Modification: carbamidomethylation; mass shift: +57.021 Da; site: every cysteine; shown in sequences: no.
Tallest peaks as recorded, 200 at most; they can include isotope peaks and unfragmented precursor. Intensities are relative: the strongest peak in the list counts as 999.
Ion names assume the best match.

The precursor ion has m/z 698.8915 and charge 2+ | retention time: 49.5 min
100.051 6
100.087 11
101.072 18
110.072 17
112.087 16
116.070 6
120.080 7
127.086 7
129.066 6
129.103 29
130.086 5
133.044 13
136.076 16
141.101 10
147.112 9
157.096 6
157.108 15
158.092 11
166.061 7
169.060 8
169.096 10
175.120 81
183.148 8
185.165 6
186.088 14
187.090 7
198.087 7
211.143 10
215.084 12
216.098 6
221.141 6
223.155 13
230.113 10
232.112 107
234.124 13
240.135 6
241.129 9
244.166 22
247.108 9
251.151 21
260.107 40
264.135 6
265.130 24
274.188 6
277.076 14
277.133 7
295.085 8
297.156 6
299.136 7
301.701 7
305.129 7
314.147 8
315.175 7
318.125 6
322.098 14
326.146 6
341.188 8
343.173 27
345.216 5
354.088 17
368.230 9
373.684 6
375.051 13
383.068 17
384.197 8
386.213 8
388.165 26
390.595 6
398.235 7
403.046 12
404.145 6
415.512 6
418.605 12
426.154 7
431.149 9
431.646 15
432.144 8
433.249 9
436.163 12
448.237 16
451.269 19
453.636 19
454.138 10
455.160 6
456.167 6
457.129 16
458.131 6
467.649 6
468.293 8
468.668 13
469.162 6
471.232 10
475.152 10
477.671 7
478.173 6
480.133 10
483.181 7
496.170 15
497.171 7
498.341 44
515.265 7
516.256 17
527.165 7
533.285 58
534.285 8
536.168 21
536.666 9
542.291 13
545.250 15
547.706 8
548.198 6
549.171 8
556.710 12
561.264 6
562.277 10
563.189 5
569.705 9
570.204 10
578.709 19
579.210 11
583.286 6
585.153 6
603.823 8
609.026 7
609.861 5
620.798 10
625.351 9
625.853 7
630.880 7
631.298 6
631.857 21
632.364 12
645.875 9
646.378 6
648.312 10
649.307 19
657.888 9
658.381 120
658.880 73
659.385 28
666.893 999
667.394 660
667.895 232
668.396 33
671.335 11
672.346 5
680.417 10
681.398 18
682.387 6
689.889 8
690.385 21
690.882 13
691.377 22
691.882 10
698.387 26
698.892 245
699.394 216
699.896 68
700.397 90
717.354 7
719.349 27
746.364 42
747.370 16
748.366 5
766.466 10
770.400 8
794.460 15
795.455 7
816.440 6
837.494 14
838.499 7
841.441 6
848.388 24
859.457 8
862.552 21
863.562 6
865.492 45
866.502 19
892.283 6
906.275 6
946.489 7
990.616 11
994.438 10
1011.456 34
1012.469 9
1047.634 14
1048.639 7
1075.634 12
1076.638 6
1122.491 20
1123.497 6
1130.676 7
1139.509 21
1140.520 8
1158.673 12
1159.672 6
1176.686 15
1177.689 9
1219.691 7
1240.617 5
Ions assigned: 666.89 -> prec-64^2, 667.39 -> prec-64^2 M+1, 698.89 -> prec^2, 667.90 -> prec-64^2 M+2, 699.39 -> prec^2 M+1, 700.40 -> prec^2 M+3, 175.12 -> y1, 699.90 -> prec^2 M+2, 865.49 -> b8, 668.40 -> prec-64^2 M+3, 343.17 -> b3, 862.55 -> y8-64, 690.39 -> prec-17^2, 866.50 -> b8 M+1, 101.07 -> imm. Q, 112.09 -> imm. R-17, 794.46 -> b7, 157.11 -> y1-18, 1047.63 -> a10, 837.49 -> a8, 690.88 -> prec-17^2 M+1, 1075.63 -> b10, 1158.67 -> b11-64, 158.09 -> y1-17, 990.62 -> y9-64, 471.23 -> b4, 433.25 -> b8^2, 341.19 -> b6^2, 689.89 -> prec-18^2, 468.29 -> y4-64, 515.27 -> y4-17, 315.18 -> a3, 838.50 -> a8 M+1, 1048.64 -> a10 M+1, 305.13 -> y2-17, 1076.64 -> b10 M+1, 326.15 -> b3-17, 863.56 -> y8-64 M+1, 1159.67 -> b11-64 M+1
Candidate peptides:
1. RGEQPLLAPLM[+15.9949]R - very likely, 90%
Modifications: oxidation on M11
Chemical formula: C60H105N19O17S
Monoisotopic mass: 1395.7657 Da
Bond coverage: 7 of 11

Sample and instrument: The digesting enzyme was trypsin. The peptide ions were fragmented by HCD; the mass spectrometer was Q Exactive HF.